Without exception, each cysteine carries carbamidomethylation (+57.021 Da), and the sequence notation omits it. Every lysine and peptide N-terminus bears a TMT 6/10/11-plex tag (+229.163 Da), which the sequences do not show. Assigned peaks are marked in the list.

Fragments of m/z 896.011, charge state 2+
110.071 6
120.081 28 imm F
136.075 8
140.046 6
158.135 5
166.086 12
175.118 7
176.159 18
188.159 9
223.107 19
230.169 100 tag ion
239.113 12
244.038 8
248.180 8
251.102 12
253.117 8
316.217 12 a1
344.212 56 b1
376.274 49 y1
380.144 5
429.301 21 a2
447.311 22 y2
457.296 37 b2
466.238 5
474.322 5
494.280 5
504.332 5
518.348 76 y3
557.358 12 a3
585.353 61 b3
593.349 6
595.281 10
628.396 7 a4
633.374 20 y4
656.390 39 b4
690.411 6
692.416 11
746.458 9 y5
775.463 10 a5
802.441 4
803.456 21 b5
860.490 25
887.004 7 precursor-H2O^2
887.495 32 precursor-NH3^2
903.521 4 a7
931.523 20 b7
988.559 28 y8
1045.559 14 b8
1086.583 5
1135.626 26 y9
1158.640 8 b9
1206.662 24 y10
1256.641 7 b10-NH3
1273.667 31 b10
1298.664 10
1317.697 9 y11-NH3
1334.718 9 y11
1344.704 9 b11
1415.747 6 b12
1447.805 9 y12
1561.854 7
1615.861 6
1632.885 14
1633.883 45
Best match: NLQAFGANLDAAK - 99%
Mods: only the fixed ones | Matched intensity: 73% | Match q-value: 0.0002 | Organism: Nematostella vectensis | Precursor neutral mass: 1790.007 Da

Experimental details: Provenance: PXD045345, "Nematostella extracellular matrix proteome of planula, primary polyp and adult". organism=Nematostella vectensis. Experimental condition: material: decellularized mesoglea (extracellular matrix). Enzyme used for proteolysis: trypsin. Data were collected on Q Exactive.